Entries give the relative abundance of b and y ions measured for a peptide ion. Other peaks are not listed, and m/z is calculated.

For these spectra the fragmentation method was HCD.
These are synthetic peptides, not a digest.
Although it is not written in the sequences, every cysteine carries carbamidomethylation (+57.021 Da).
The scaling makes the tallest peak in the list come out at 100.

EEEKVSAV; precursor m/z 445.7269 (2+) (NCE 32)
118.086 100 y1
189.123 34 y2
259.092 7 b2
276.155 6 y3
375.224 4 y4
388.135 2 b3
503.319 17 y5
615.298 3 b5
632.361 19 y6
702.330 4 b6
761.404 3 y7
773.368 4 b7

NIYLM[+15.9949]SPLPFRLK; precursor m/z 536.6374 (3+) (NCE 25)
228.134 11 b2
330.713 2 y5++
391.198 2 b3
479.298 2 y8++
552.815 8 y9++
609.357 14 y10++
660.419 11 y5
690.889 100 y11++
747.431 2 y12++
870.556 4 y7
957.588 3 y8

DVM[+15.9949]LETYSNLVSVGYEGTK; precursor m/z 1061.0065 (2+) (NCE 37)
147.113 10 y1
215.103 28 b2
248.160 10 y2
305.182 39 y3
362.138 100 b3
434.225 21 y4
475.222 14 b4
597.288 17 y5
604.265 8 b5
654.309 78 y6
705.312 4 b6
753.378 24 y7
840.410 68 y8
939.478 23 y9
1052.562 8 y10
1166.605 5 y11
1182.535 1 b10
1253.637 12 y12
1416.701 7 y13
1517.748 7 y14

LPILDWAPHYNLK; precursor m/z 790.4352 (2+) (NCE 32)
147.113 17 y1
211.144 100 b2
260.197 12 y2
324.228 51 b3
374.240 12 y3
386.211 2 y6++
437.312 10 b4
514.769 3 y8++
522.287 2 b9++
537.303 21 y4
552.339 20 b5
572.283 2 y9++
628.825 7 y10++
660.840 7 b11++
674.362 11 y5
685.367 4 y11++
717.382 2 b12++
733.893 24 y12++
738.419 4 b6
771.415 98 y6
809.456 5 b7
842.452 32 y7
1028.531 30 y8
1043.567 2 b9
1143.558 43 y9
1206.631 3 b10
1256.642 40 y10
1320.674 3 b11
1369.726 17 y11

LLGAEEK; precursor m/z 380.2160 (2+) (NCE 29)
147.113 20 y1
227.175 13 b2
276.155 24 y2
323.674 1 y6++
405.198 6 y3
476.235 6 y4
533.257 100 y5
646.341 37 y6

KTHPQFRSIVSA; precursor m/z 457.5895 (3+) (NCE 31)
177.087 100 y2
184.108 2 b3++
230.150 3 b2
232.634 2 b4++
367.209 24 b3
448.248 5 b7++
491.764 16 b8++
502.780 9 y9++
548.307 84 b9++
571.309 3 y10++
597.841 75 b10++
621.833 2 y11++
641.357 26 b11++
779.441 6 y7
1004.552 5 y9

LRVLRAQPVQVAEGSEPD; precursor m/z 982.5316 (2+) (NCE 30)
134.045 3 y1
231.098 56 y2
270.192 5 b2
360.140 3 y3
369.261 2 b3
482.345 3 b4
517.335 2 b9++
581.364 8 b10++
630.899 8 b11++
633.236 2 y6
638.446 5 b5
666.417 6 b12++
704.273 2 y7
709.483 2 b6
730.938 57 b13++
759.449 6 b14++
802.965 10 b15++
837.542 7 b7
867.487 100 b16++
916.013 16 b17++
1033.663 1 b9
1127.521 3 y11
1694.871 1 y16